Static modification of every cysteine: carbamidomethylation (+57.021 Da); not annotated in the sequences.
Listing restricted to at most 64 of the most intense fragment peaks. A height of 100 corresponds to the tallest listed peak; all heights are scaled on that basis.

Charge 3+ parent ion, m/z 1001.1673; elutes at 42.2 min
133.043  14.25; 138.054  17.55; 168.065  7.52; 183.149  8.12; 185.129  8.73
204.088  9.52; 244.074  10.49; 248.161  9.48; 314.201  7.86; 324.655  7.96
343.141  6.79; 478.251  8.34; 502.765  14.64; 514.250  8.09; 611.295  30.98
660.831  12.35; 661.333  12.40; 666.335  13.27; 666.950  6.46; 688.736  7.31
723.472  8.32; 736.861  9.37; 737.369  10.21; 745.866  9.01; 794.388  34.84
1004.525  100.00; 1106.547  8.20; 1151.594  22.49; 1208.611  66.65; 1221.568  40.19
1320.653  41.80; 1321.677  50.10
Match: LAAEELAGHDVDVCTVIGFPLGASTTETK (very strong)
Modifications: only the fixed ones
Chemical formula: C130H209N33O46S
Monoisotopic mass: 3000.4750 Da
Share of listed intensity explained: 81%
Cleavages seen: 14 of 28
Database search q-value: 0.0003
Order not shown by the fragments: L1-A2, A3-E5, L6-V11, C14-V16, P20-L21, S24-T25, T26-E27, T28-K29
Peaks accounted for:
133.043,immonium C(cam)
185.129,b2+
248.161,y2+
478.251,y4+
502.765,y10++
514.250,b5+
611.295,b12++
660.831,b13++
661.333,b13++ isotope
666.335,y6+
737.369,y7+
794.388,y8+
1004.525,y10+
1106.547,b11+
1151.594,y11+
1208.611,y12+
1221.568,b12+
1320.653,b13+
1321.677,y13+

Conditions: Protein digestion was performed with trypsin. MS instrument: Q Exactive HF | fragmentation: HCD.